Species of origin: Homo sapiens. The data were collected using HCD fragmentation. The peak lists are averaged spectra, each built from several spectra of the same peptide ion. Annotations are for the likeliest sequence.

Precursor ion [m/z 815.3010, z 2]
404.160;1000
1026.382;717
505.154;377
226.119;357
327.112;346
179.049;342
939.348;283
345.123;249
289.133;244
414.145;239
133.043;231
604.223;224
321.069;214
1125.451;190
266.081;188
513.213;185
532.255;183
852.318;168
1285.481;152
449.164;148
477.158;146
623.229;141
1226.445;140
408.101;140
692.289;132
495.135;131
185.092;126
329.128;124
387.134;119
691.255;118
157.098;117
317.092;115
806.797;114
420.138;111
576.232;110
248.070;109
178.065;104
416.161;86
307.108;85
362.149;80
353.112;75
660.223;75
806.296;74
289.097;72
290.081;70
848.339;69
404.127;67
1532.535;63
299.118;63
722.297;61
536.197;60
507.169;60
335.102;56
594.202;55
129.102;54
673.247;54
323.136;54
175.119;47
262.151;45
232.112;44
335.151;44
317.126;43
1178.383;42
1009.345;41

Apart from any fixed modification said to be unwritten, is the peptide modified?
Yes, the peptide carries carbamidomethylation on C3, carbamidomethylation on C4, carbamidomethylation on C8, carbamidomethylation on C9 and carbamidomethylation on C13.

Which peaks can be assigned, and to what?
m/z 179.049: y1 +C[+57.0215]
m/z 307.108: y2 +Q
m/z 404.160: y3 +P
m/z 532.255: y4 +K
m/z 692.289: y5 +C[+57.0215]
m/z 852.318: y6 +C[+57.0215]
m/z 939.348: y7 +S
m/z 1026.382: y8 +S
m/z 1125.451: y9 +V
m/z 1285.481: y10 +C[+57.0215]
m/z 1532.535: y12 +SC[+57.0215]
m/z 185.092: b2 +PS
m/z 345.123: b3 +C[+57.0215]
m/z 505.154: b4 +C[+57.0215]
m/z 604.223: b5 +V
m/z 691.255: b6 +S
m/z 1226.445: b10
m/z 289.097: y2-H2O
m/z 290.081: y2-NH3
m/z 387.134: y3-NH3
m/z 327.112: b3-H2O
m/z 673.247: b6-H2O
m/z 157.098: a2
m/z 317.126: a3
m/z 477.158: a4
m/z 576.232: a5
m/z 806.296: parent-H2O++
m/z 226.119: int PQ
m/z 248.070: int SC[+57.0215]
m/z 289.133: int C[+57.0215]K
m/z 317.092: int SSC[+57.0215]-H2O
m/z 321.069: int C[+57.0215]C[+57.0215]
m/z 335.102: int SSC[+57.0215]
m/z 408.101: int SC[+57.0215]C[+57.0215]
m/z 420.138: int C[+57.0215]C[+57.0215]V
m/z 449.164: int C[+57.0215]C[+57.0215]K
m/z 495.135: int SSC[+57.0215]C[+57.0215]
m/z 507.169: int SC[+57.0215]C[+57.0215]V
m/z 536.197: int SC[+57.0215]C[+57.0215]K
m/z 133.043: immonium C(cam)
m/z 806.797: parent-H2O++ 13C

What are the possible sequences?
PSC[+57.0215]C[+57.0215]VSSC[+57.0215]C[+57.0215]KPQC[+57.0215], 0.99

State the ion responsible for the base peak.
m/z 404.160 corresponds to y3, i.e. the last 3 residues (PQC), charge 1+.

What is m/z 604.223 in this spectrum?
m/z 604.223 corresponds to b5, i.e. the first 5 residues (PSCCV), charge 1+.

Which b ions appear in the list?
b2, b3, b4, b5, b6 and b10.